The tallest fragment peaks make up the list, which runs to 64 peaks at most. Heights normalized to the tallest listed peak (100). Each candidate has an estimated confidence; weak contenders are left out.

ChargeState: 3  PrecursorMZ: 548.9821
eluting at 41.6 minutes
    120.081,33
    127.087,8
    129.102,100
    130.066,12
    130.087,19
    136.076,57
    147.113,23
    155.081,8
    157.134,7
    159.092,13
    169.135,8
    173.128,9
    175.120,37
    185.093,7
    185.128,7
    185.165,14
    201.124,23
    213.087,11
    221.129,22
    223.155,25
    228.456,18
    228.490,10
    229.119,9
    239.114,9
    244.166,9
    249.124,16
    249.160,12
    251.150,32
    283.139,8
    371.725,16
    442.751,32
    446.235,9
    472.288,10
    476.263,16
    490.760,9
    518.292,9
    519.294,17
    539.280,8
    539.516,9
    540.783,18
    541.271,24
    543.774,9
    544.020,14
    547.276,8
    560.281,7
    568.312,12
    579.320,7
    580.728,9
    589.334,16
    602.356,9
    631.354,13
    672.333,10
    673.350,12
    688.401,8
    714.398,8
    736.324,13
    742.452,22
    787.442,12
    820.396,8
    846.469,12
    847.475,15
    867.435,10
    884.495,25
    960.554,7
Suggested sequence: KALEFVTNPDIAAKK
How sure: fairly confident
Mods: none
Elemental formula: C75H125N19O22
Theoretical neutral mass: 1643.9247 Da
Precursor error: -0.1 ppm
Share of listed intensity explained: 24%
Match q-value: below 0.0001
Source protein: Small subunit processome component 20 homolog (UTP20, O75691)
Location: 2731-2745
Protein's organism: Homo sapiens
Observed mass: 1643.924 Da
Residues the ladder does not order: K1-F5, T7-N8, P9-K14
Assignments: 120.081 (Imm-F); 129.102 (y1-H2O); 130.087 (y1-NH3); 147.113 (y1); 371.725 (y7 2+); 589.334 (b5); 688.401 (b6); 714.398 (y13-H2O 2+); 742.452 (y7)

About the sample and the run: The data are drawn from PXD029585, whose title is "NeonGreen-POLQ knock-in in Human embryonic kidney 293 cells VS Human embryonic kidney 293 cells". The sample originates from Homo sapiens. Pull-down of endogenously NeonGreen-tagged DNA polymerase theta (Polθ) from nuclear extracts of HEK-293T knock-in cells to identify its binding partners, compared with the same beads incubated in extracts of untagged parental HEK cells. The study addresses how Polθ repairs DNA double-strand breaks in mitosis and interacts with homologous recombination proteins; three independent experiments were analysed. Protease for the digest: trypsin. Acquisition details: instrument Orbitrap Exploris 480, fragmentation HCD.